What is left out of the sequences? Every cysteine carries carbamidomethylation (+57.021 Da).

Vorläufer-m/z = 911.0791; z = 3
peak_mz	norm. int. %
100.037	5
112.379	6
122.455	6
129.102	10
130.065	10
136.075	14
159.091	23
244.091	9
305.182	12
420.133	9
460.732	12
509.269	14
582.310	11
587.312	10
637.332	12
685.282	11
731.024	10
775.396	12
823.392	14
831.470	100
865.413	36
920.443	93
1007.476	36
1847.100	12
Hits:
1. KNASSVSQDSWEQNYSPGEGFQSAK	0.90
Elemental formula: C116H171N33O44
Calculated monoisotopic mass: 2730.2158 Da
Bonds covered: 6 of 24
Stretches of unproven order: K1-V6, S7-Y15, G18-E19, G20-Q22, S23-K25
What each peak is:
920.443  y9
1007.476  y10
159.091  imm W
136.075  imm Y
823.392  y8
637.332  y6
460.732  y9++
305.182  y3
129.102  y1-H2O
587.312  b6
244.091  internal QD

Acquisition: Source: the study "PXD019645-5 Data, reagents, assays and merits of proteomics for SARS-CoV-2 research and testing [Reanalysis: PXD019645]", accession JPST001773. Deep-scale proteomes of cell line models used in SARS-CoV-2 research (Calu-3, Caco-2, ACE2-transfected A549, Vero E6) and proteome changes upon viral infection of Vero E6 cells, reanalysed here. The digestion used trypsin. The mass spectrometer used for acquisition was Orbitrap Fusion Lumos.